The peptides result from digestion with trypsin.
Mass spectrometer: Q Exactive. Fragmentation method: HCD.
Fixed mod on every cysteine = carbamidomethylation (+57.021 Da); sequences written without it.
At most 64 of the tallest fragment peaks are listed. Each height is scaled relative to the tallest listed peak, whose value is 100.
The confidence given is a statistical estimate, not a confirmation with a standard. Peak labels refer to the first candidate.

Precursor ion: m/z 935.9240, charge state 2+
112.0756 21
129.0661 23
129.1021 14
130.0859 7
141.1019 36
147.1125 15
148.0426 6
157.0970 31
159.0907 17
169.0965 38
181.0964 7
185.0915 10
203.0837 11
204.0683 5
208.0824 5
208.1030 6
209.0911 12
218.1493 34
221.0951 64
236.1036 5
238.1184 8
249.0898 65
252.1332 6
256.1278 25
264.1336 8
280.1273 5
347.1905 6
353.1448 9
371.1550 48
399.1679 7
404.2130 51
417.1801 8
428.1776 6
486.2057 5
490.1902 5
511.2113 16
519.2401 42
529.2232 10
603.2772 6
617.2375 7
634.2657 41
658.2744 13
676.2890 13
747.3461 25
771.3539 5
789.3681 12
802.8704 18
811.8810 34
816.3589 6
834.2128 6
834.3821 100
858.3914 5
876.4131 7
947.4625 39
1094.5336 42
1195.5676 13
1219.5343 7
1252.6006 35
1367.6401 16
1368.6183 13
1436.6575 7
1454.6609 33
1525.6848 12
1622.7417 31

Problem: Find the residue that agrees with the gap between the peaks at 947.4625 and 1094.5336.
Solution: The gap comes to 147.0711. The residue that fits is phenylalanine (F), residue mass 147.0684.

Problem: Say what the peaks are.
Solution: y(1)+ 147.1125; y(2)+ 218.1493; y(3)+ 347.1905; y(4)+ 404.2130; y(5)+ 519.2401; y(6)+ 634.2657; y(7)+ 747.3461; y(8)+ 834.3821; y(9)+ 947.4625; y(10)+ 1094.5336; y(12)+ 1252.6006; y(13)+ 1367.6401; y(14)+ 1454.6609; y(15)+ 1525.6848; y(16)+ 1622.7417; y(16)++ 811.8810; b(2)+ 249.0898; b(4)+ 417.1801; y(1)-H2O+ 129.1021; y(1)-NH3+ 130.0859; y(6)-NH3+ 617.2375; y(14)-H2O+ 1436.6575; y(16)-H2O++ 802.8704; b(2)-CH4SO+ 185.0915; b(4)-H2O+ 399.1679; b(5)-H2O+ 486.2057; a(2)+ 221.0951; int(PA-CO) 141.1019; int(PA) 169.0965; int(PAS-H2O) 238.1184; int(PAS) 256.1278; int(PASD) 371.1550; int(PASDG) 428.1776; int(PASDGT) 529.2232

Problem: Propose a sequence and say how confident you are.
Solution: M[Oxidation]TPASDGTFISIDDGEAK, secure

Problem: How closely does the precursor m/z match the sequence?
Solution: Theoretical m/z = 935.9224, thus error = +1.7 ppm.

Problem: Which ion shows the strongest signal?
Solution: The peak at m/z 834.3821 is assigned to y(8)+, which represents the last 8 residues (SIDDGEAK), charge 1+.

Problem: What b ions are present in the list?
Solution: b2 and b4.